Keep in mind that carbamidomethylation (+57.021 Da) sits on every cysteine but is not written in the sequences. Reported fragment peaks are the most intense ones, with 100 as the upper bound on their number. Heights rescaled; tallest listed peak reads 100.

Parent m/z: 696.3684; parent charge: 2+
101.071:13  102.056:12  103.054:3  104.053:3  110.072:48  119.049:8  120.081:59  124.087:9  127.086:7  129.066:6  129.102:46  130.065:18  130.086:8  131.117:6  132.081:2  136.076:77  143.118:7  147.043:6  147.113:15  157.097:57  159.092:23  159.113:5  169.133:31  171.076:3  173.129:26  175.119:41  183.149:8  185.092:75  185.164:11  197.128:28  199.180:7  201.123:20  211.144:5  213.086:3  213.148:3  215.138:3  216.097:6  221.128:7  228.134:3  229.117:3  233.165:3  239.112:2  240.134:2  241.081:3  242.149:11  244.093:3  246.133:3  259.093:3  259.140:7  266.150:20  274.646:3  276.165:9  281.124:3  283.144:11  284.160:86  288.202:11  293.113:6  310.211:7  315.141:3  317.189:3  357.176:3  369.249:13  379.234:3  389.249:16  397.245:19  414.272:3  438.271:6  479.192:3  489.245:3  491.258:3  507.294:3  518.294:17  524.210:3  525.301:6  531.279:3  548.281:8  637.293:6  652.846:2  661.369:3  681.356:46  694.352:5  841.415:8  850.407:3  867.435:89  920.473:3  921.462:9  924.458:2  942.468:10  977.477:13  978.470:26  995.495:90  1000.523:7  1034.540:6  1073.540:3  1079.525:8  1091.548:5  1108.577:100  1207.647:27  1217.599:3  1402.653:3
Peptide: SPVLQWYEITR (prob. 99%)
Modified residues: none | Calculated mass: 1390.7245 Da | Matched intensity: 67% | Bonds covered: 10 of 10 | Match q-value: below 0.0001 | Source protein: C2 domain-containing protein (DPMN_167855, A0A9D4EZK8) | Position in protein: 429-439 | Protein's organism: Dreissena polymorpha | Neutral mass: 1390.722 Da | Order not fixed by the main ion series: none
Fragment ions:
mz,ion
101.071,immonium Q
102.056,immonium E
136.076,immonium Y
157.097,a2
159.092,immonium W
169.133,internal-PV-CO
175.119,y1
185.092,b2
197.128,internal-PV
215.138,internal-IT
242.149,internal-LQ
259.140,y2-NH3
266.150,b3-H2O
276.165,y2
284.160,b3
293.113,internal-YE
310.211,internal-PVL
369.249,a4
379.234,b4-H2O
389.249,y3
397.245,b4
438.271,internal-PVLQ
479.192,internal-WYE
489.245,y7-H2O²⁺
507.294,b5-H2O
518.294,y4
525.301,b5
652.846,y10²⁺
681.356,y5
694.352,b6-NH3
850.407,y6-NH3
867.435,y6
977.477,y7-H2O
978.470,y7-NH3
995.495,y7
1091.548,y8-NH3
1108.577,y8
1207.647,y9

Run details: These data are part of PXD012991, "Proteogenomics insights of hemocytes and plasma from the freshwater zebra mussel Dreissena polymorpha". Species sampled: Dreissena polymorpha. Digestion protease: trypsin. Instrument for these spectra: Q Exactive.